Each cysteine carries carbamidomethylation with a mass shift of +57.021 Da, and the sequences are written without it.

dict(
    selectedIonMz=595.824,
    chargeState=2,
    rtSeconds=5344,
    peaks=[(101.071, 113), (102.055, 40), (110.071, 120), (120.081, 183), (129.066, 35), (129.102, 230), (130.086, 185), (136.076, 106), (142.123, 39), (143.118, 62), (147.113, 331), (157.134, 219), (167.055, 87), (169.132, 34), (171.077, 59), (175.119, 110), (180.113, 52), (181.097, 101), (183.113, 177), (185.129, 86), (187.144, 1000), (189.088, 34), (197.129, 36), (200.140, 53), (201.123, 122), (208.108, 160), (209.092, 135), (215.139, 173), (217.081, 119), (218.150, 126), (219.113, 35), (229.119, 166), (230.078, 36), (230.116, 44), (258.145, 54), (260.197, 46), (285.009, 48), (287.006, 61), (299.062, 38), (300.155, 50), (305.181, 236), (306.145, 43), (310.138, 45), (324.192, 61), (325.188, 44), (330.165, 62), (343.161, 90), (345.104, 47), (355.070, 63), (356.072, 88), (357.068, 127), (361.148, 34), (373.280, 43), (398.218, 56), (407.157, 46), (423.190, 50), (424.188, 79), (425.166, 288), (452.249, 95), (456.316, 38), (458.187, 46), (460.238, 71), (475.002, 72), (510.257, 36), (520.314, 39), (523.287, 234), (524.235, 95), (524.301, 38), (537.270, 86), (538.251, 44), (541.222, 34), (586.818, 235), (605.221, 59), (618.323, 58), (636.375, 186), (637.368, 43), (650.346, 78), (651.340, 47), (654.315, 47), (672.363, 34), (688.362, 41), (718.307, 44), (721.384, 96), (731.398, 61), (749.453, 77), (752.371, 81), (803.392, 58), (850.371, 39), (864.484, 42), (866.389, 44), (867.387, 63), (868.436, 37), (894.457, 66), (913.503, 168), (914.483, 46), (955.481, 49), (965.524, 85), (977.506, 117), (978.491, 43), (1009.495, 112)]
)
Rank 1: QPTDLIAFSAK
Reliability: 99%
Modified residues: none
Chemical formula: C54H87N13O17
Share of listed intensity explained: 39%
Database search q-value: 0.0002
Protein match: Radial spoke protein 11 (PF25, Q27YU3)
Organism: Chlamydomonas reinhardtii
Measured neutral mass: 1189.633 Da
Order not fixed by the main ion series: Q1-P2
Annotated peaks:
a1: 101.071
F immonium: 120.081
y1-H2O: 129.102
y1-NH3: 130.086
y1: 147.113
y2-H2O: 200.140
y2-NH3: 201.123
b2-H2O: 208.108
b2-NH3: 209.092
y2: 218.150
y3: 305.181
int(AFS): 306.145
b3-NH3: 310.138
int(TDL): 330.165
b4-H2O: 424.188
b4-NH3: 425.166
y4: 452.249
y5: 523.287
b5-H2O: 537.270
b5-NH3: 538.251
parent-H2O 2+: 586.818
y6: 636.375
b6-H2O: 650.346
b6-NH3: 651.340
b7-H2O: 721.384
y7: 749.453
y8: 864.484
b9-H2O: 955.481
y9: 965.524

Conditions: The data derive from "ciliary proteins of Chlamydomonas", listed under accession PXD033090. Organism(s): Chlamydomonas reinhardtii. Experimental condition: strain: 21gr (CC-1690, mt+); genotype: wild type; material: cilia. For digestion, trypsin was used. Recorded with HCD fragmentation (instrument: Q Exactive HF).